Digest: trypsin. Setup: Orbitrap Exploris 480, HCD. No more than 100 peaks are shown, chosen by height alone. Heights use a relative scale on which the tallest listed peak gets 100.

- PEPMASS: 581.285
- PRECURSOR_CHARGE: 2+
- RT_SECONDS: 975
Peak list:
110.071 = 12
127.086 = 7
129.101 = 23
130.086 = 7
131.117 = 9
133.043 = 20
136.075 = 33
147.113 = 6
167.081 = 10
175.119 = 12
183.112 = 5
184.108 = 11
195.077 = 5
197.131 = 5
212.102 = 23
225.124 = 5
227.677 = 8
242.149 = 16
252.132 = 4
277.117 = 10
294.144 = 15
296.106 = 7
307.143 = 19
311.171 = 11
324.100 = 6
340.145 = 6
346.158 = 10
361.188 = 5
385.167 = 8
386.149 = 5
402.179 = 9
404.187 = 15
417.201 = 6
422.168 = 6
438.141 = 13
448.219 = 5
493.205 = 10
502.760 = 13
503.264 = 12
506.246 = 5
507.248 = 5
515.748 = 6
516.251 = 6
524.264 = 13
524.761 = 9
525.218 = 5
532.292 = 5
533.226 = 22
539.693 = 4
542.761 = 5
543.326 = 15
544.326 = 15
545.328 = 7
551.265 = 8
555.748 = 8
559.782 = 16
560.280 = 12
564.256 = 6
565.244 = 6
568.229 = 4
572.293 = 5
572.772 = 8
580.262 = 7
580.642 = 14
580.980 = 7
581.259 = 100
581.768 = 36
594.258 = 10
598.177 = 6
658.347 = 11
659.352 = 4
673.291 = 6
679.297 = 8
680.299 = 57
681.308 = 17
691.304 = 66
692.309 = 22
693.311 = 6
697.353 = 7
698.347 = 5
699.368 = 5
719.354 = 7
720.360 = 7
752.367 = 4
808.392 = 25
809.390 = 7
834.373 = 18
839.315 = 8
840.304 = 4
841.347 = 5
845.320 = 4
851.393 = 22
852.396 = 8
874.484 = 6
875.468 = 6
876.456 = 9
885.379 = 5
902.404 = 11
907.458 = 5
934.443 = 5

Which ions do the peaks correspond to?
175.119 y1 +R; 404.187 y4 +GGD; 533.226 y5 +E; 680.299 y6 +F; 851.393 y7 +K(+43.01); 524.264 y9++ +PV; 212.102 b2 +NP; 311.171 b3 +V; 834.373 y7-NH3; 417.201 y7-H2O++; 515.748 y9-NH3++; 195.077 b2-NH3; 294.144 b3-NH3; 184.108 a2; 572.772 prec-NH3++; 448.219 int K(+43.01)FE; 516.251 y9-NH3++ isotope; 524.761 y9++ isotope; 681.308 y6 isotope; 852.396 y7 isotope

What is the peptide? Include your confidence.
NPVK(+43.01)FEGGDR - good

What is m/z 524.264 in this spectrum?
Peak at m/z 524.264, assigned y9++: the last 9 residues (PVKFEGGDR), charge 2+.

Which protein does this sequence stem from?
Protein disulfide-isomerase A4 (PDIA4, P13667), residues 613 to 622.